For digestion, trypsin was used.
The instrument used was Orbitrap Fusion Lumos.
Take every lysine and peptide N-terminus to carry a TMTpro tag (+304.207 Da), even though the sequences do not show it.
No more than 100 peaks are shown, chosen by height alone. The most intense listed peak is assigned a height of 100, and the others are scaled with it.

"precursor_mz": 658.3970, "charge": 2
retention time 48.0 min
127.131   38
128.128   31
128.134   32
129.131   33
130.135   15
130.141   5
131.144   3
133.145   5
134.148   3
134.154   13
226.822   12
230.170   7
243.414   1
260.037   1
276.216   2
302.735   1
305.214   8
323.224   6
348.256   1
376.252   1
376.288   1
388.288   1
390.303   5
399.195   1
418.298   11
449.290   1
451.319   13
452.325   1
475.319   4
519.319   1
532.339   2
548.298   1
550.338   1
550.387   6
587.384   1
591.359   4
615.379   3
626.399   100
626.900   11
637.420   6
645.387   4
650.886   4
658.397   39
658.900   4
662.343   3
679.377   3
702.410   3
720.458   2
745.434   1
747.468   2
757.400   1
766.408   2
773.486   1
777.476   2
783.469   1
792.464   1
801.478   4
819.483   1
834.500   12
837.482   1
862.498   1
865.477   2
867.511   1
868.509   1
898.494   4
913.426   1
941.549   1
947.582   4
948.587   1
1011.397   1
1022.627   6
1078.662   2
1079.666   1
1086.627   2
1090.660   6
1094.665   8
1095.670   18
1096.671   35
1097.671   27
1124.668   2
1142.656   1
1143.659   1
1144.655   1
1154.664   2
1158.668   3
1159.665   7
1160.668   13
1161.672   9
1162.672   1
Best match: LGGM(ox)SVK
P(correct): 99%
Chemical formula: C45[13C]14H104N10[15N]4O16S
Theoretical neutral mass: 1314.7827 Da
Precursor error: -2.4 ppm
Bond coverage: 6 of 6
Fragment assignments: 626.399 -> precursor-CH4SO++; 658.397 -> precursor++; 127.131 -> reporter; 129.131 -> reporter; 128.134 -> reporter; 128.128 -> reporter; 130.135 -> reporter; 134.154 -> reporter; 451.319 -> y1; 834.500 -> y6-CH4SO; 418.298 -> b1; 626.900 -> precursor-CH4SO++ M+1; 305.214 -> whole tag; 637.420 -> y3; 550.387 -> y2; 390.303 -> a1; 130.141 -> reporter; 133.145 -> reporter; 898.494 -> y6; 658.900 -> precursor++ M+1; 475.319 -> b2; 801.478 -> b6-CH4SO; 615.379 -> b4-CH4SO; 702.410 -> b5-CH4SO; 679.377 -> b4; 134.148 -> reporter; 131.144 -> reporter; 532.339 -> b3; 865.477 -> b6; 777.476 -> y5-CH4SO; 766.408 -> b5; 720.458 -> y4-CH4SO; 452.325 -> y1 M+1; 837.482 -> a6